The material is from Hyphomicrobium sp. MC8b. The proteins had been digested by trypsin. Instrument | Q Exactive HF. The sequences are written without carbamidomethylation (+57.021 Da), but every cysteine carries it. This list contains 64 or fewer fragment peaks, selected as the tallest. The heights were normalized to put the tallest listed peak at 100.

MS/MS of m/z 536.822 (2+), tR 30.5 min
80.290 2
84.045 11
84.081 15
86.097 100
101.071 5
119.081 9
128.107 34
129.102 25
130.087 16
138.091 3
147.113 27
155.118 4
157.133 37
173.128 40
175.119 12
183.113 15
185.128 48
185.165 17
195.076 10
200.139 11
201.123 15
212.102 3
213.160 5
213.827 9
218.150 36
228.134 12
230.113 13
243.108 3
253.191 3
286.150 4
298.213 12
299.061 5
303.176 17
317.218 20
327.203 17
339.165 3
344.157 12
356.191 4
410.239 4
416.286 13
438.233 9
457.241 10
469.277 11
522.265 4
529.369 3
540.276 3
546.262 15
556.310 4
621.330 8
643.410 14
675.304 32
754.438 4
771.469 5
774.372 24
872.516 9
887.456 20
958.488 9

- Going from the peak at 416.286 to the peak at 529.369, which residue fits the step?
  That is a gap of 113.083, so it matches leucine or isoleucine (L/I) (residue mass 113.084).

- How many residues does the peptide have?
  10 residues in total.

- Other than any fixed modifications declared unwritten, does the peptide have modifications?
  None.

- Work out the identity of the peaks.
  y1 +K = 147.113; y2 +A = 218.150; y3 +V = 317.218; y4 +V = 416.286; y5 +L = 529.369; y6 +N = 643.410; y7 +Q = 771.469; y8 +T = 872.516; b2 +VT = 201.123; y1-H2O = 129.102; y1-NH3 = 130.087; y2-H2O = 200.139; y7-NH3 = 754.438; b2-H2O = 183.113; a2 = 173.128; int. NLV = 327.203; int. TQN = 344.157; int. QNL = 356.191; int. TQNL = 457.241; imm. Q-NH3 = 84.045; imm. K-NH3 = 84.081; imm. L/I = 86.097; imm. Q = 101.071

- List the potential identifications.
  VTTQNLVVAK - 99%
Probable second peptide in the scan: IALVENEQR (2+, m/z 536.29): y1 = 175.119; b2 = 185.128; b3 = 298.213; y2 = 303.176; y4 = 546.262; y5 = 675.304; y6 = 774.372; y7 = 887.456; y8 = 958.488